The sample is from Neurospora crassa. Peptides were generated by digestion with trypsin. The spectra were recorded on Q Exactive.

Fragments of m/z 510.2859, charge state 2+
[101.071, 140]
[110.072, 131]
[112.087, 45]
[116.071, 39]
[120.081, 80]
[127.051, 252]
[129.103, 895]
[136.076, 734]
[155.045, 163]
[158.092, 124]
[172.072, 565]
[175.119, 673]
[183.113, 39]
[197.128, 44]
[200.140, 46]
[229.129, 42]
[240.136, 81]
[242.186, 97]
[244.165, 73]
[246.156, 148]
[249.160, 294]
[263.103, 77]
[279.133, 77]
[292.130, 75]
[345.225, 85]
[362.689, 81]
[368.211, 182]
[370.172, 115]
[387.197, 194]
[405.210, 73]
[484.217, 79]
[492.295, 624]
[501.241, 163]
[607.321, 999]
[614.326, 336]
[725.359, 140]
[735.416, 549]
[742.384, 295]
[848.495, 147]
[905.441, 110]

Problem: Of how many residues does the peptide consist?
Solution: 9 residues in total.

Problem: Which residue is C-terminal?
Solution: R (arginine).

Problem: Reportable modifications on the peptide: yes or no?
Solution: No reportable modification.

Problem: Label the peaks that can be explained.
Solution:
  175.119 y1
  246.156 y2
  345.225 y3
  492.295 y4
  607.321 y5
  735.416 y6
  368.211 y6 2+
  848.495 y7
  172.072 b2
  158.092 y1-NH3
  229.129 y2-NH3
  155.045 b2-NH3
  242.186 int. LK
  263.103 int. DF
  112.087 immonium R-NH3
  120.081 immonium F

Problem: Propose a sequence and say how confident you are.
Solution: GNLKDFVAR
How sure: near certain, 99%

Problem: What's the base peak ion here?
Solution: The peak at m/z 607.321 comes from y5, that is, the last 5 residues (DFVAR), charge 1+.

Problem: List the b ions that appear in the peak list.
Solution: b2.

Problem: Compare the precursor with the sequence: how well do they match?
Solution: Calculated m/z 510.2853 implies an error of +1.2 ppm.

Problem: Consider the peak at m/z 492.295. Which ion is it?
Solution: The peak at m/z 492.295 is assigned to y4, which represents the last 4 residues (FVAR), charge 1+.